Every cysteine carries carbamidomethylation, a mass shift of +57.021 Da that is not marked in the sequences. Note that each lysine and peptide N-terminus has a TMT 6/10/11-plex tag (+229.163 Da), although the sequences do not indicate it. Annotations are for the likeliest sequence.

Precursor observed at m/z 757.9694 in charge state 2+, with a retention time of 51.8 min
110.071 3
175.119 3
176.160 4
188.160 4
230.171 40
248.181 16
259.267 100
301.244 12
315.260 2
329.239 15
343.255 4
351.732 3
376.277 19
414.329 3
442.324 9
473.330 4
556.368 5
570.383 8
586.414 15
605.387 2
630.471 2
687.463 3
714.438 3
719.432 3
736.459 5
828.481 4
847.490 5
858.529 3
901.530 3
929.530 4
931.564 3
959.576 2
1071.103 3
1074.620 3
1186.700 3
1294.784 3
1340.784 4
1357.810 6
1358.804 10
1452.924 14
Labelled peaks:
376.28	y1 +K
586.41	y3 +PL
687.46	y4 +T
858.53	y6 +GN
959.58	y7 +T
1186.70	y9 +IN
329.24	b1 +V
442.32	b2 +I
556.37	b3 +N
714.44	b5 +TG
828.48	b6 +N
929.53	b7 +T
301.24	a1
414.33	a2
901.53	a7
230.17	cleaved tag
Peptide candidates:
#1 VINTGNTPLK (99%)
Mods: only the fixed ones | Mass error: +0.6 ppm | Cleavages seen: 8 of 9 | Protein match: Uncharacterized protein YrkC (yrkC, P54430) | Species: Bacillus subtilis

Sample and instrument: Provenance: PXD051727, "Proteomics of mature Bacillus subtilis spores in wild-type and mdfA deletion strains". Species of origin: Bacillus subtilis PY79. Recorded for this sample: strain: PY79; material: mature spores; extract: high pH reversed-phase peptide fraction; fraction: 6. The protease here was trypsin. Acquisition was done on Orbitrap Fusion.